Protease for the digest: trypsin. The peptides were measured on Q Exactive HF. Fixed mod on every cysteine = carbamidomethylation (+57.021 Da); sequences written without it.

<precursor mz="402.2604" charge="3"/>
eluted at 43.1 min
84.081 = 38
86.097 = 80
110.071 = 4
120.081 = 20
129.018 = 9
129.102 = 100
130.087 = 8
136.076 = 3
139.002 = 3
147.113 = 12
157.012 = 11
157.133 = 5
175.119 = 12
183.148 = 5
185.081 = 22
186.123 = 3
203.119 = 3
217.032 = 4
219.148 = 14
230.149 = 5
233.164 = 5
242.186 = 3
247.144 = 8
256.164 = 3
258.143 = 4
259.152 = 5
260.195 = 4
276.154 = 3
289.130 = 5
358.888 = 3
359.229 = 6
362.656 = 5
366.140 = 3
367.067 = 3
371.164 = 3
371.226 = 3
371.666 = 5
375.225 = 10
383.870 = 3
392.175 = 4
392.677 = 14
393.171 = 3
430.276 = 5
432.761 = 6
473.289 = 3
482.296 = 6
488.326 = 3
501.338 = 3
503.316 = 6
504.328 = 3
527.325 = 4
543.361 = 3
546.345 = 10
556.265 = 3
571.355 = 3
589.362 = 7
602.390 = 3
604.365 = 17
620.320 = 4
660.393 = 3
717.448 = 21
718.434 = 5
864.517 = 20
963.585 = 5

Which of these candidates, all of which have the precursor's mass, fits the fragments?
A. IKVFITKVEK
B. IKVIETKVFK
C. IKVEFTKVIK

A.

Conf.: 99%
Ions assigned:
ion	m/z
imm(K-NH3)	84.081
imm(L/I)	86.097
imm(F)	120.081
y1-H2O	129.102
y1-NH3	130.087
y1	147.113
b2	242.186
y2-H2O	258.143
y2	276.154
y6++	359.229
y3	375.225
y7++	432.761
y8-H2O++	473.289
y8++	482.296
b4	488.326
y4	503.316
y9++	546.345
y5	604.365
y6	717.448
y7	864.517
y8	963.585